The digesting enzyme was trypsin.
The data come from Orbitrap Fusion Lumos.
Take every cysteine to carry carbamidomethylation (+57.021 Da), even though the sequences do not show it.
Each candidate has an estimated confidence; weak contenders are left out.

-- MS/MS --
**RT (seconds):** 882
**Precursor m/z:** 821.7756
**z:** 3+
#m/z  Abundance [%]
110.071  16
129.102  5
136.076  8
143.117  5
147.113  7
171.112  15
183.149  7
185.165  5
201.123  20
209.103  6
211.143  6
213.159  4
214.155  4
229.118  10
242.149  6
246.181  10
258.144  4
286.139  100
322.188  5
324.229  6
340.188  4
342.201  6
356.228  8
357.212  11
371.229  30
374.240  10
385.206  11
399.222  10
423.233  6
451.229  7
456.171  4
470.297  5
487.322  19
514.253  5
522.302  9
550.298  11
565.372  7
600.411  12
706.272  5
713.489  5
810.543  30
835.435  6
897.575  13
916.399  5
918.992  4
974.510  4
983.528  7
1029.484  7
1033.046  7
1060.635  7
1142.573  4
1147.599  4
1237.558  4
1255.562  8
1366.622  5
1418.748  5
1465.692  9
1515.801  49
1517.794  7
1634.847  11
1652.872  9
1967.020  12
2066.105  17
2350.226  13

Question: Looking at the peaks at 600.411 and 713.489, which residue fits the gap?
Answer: The distance between the peaks is 113.078, which fits the residue mass of leucine or isoleucine (L/I), 113.084.

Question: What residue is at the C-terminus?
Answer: Lysine (K).

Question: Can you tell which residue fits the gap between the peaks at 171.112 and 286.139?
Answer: They sit 115.027 apart, and that matches aspartate (D) (residue mass 115.027).

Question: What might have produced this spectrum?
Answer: LGDIVEIAHPNDEYSPLLLQVK - 0.99

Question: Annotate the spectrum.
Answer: {"110.071": "imm(H)", "129.102": "y1-H2O", "136.076": "imm(Y)", "143.117": "a2", "147.113": "y1", "171.112": "b2", "183.149": "int. PL-CO", "185.165": "int. IV-CO", "201.123": "int. DI-CO", "209.103": "int. AH", "211.143": "int. PL", "213.159": "int. IV", "214.155": "int. LQ-CO", "229.118": "int. DI", "242.149": "int. LQ", "246.181": "y2", "258.144": "a3", "286.139": "b3", "322.188": "int. IAH", "324.229": "int. PLL", "342.201": "int. IVE", "356.228": "y3-H2O", "357.212": "y3-NH3", "371.229": "a4", "374.240": "y3", "385.206": "int. GDIV", "399.222": "b4", "451.229": "int. EIAH", "456.171": "int. PNDE", "470.297": "y4-NH3", "487.322": "y4", "565.372": "int. PLLLQ", "600.411": "y5", "713.489": "y6", "810.543": "y7", "897.575": "y8", "918.992": "y16 2+", "974.510": "y17-H2O 2+", "1033.046": "y18 2+", "1060.635": "y9", "1142.573": "b11-NH3", "1418.748": "y12", "1515.801": "y13", "1634.847": "y14-H2O", "1652.872": "y14", "2350.226": "y21"}

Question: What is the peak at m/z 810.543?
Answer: The identity of the m/z 810.543 peak is y7: the last 7 residues (PLLLQVK), charge 1+.